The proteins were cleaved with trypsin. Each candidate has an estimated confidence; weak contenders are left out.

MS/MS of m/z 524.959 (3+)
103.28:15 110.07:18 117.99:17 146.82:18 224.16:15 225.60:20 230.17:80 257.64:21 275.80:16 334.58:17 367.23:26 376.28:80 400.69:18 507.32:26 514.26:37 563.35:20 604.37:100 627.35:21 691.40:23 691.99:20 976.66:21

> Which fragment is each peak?
y1	376.28
y2	507.32
y3	604.37
b1	367.23
b2	514.26
b2(2+)	257.64
b3	627.35
b3-64	563.35
immonium H	110.07
cleaved tag	230.17

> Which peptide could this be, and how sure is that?
1. (+229.16)-HM(+15.99)LQVDPMK(+229.16) (almost certain, 99%)

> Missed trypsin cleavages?
It has none.

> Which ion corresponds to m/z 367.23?
At m/z 367.23 the ion is b1, which denotes the first residue (H), charge 1+.